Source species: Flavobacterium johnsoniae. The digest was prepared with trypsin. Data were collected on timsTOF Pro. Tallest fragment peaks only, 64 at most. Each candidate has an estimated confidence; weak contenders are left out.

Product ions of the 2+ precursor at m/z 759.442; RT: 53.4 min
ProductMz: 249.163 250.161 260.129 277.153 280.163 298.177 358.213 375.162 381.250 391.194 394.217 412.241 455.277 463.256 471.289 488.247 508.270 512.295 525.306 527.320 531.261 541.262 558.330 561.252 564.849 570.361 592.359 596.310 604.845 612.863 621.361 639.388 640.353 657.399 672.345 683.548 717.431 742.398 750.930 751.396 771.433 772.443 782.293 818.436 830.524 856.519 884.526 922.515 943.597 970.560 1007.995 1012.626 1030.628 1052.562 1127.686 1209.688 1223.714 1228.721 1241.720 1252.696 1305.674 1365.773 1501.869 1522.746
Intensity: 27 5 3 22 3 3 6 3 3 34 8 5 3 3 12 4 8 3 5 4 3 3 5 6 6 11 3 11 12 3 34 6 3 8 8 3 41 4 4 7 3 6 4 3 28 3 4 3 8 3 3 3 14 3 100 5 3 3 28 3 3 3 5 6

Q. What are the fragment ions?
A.
- 358.213: y3+
- 471.289: y4+
- 570.361: y5+
- 717.431: y6+
- 830.524: y7+
- 943.597: y8+
- 1030.628: y9+
- 1127.686: y10+
- 1241.720: y11+
- 621.361: y11++
- 277.153: b2+
- 391.194: b3+
- 488.247: b4+
- 1012.626: y9-H2O+
- 1223.714: y11-H2O+
- 612.863: y11-NH3++
- 249.163: a2+
- 750.930: precursor-NH3++
- 280.163: internal-PSL-H2O
- 298.177: internal-PSL
- 558.330: internal-PSLLF
- 657.399: internal-PSLLFV

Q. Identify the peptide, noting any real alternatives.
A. YINPSLLFVINPK (confident)

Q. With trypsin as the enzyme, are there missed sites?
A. None were missed.

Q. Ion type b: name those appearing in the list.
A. b2, b3 and b4.